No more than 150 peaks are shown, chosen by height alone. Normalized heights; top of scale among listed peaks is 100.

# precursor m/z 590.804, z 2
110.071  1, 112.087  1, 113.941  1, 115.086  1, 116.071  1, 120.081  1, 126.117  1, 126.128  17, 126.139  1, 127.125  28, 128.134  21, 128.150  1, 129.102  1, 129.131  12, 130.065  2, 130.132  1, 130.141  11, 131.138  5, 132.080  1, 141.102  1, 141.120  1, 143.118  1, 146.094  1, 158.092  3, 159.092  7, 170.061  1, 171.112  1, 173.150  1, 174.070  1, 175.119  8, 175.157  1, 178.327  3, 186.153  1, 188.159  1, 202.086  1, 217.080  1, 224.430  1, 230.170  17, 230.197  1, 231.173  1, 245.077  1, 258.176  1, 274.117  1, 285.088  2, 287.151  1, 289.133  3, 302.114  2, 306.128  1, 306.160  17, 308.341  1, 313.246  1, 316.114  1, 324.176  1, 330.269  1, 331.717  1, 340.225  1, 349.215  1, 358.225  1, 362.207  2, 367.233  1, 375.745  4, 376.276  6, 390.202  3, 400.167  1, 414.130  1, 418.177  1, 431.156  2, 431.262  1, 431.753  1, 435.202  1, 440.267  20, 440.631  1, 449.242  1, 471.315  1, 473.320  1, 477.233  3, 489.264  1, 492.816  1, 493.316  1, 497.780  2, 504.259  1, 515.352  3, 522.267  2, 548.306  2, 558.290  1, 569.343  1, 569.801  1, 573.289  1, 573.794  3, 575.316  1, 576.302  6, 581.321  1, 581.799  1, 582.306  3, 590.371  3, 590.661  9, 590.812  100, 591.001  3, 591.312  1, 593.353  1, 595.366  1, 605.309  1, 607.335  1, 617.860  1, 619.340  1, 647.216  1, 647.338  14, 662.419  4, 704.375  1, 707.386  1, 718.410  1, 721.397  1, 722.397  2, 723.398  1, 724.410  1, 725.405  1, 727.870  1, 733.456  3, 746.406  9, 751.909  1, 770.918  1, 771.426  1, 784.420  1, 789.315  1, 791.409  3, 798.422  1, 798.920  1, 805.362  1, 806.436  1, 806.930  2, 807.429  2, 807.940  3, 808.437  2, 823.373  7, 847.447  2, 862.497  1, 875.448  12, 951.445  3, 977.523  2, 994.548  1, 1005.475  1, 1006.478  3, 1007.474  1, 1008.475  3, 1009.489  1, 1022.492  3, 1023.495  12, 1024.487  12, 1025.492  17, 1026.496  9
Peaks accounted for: 175.119: y1+ +R, 306.160: y2+ +M, 435.202: y3+ +E, 605.309: y5+ +AV, 704.375: y6+ +V, 791.409: y7+ +S, 390.202: b1+ +[TMT6plex]-C[Carbamidomethyl], 477.233: b2+ +S, 576.302: b3+ +V, 647.338: b4+ +A, 746.406: b5+ +V, 875.448: b6+ +E, 158.092: y1-NH3+, 289.133: y2-NH3+, 418.177: y3-NH3+, 558.290: b3-H2O+, 362.207: a1+, 449.242: a2+, 548.306: a3+, 619.340: a4+, 718.410: a5+, 581.799: p-H2O++, 112.087: R-NH3 immonium, 230.170: whole tag, 126.117: reporter ion, 126.128: reporter ion, 127.125: reporter ion, 128.134: reporter ion, 129.131: reporter ion, 130.132: reporter ion, 130.141: reporter ion, 131.138: reporter ion, 231.173: whole tag M+1
Candidate sequences: {"[TMT6plex]-C[Carbamidomethyl]SVAVEMR": 0.99}
Calculated mass: 1179.5943 Da
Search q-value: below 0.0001
Taxon: Homo sapiens
Observed mass: 1179.593 Da

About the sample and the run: The material is from Homo sapiens. Sample conditions: material: cultured cells. The peptides come from proteins digested with trypsin. Fragmentation was carried out by HCD, with Orbitrap Fusion Lumos as the instrument.